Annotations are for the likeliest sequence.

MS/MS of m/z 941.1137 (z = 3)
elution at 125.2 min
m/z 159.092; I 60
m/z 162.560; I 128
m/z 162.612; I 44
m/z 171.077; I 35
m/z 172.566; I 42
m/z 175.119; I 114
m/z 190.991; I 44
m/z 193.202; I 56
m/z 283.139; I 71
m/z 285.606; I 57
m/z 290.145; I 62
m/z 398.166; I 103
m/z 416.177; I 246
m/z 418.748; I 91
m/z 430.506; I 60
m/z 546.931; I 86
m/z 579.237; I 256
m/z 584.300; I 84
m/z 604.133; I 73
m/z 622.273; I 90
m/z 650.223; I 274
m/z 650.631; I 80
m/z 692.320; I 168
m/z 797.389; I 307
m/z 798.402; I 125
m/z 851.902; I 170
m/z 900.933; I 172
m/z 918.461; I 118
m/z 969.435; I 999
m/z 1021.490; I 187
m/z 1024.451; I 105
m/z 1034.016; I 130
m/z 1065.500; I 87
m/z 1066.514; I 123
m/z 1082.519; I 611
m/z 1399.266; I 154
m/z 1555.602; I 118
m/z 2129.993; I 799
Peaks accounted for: {"175.119": "y1+ +R", "290.145": "y2+ +D", "797.389": "y6+", "969.435": "y8+ +GD", "1082.519": "y9+ +I", "900.933": "y16++", "2129.993": "y19+ +TEV", "1065.500": "y19++", "416.177": "b4+", "579.237": "b5+ +Y", "692.320": "b6+ +I", "1021.490": "b9+ +TEV", "283.139": "b3-H2O+", "398.166": "b4-H2O+"}
Sequence: DGKDYITEVVGSSM(ox)QLIGDHQLEDR
Confidence in the match: 0.90
Mods: oxidation on M14; Molecular formula: C118H189N33O45S; Precursor mass error: -1.5 ppm; Intensity explained: 64%; Precursor neutral mass: 2820.319 Da; Order taken from the database: D1-D4, T7-V9, V10-L16, G18-D19, H20-E23

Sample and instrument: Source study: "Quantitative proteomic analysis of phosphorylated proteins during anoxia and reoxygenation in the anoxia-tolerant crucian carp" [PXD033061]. The sample analysed here came from Carassius carassius. The sample: material: brain; extract: phosphopeptides (TiO2 enrichment). Protein cleavage by trypsin. Instrument used: Q Exactive.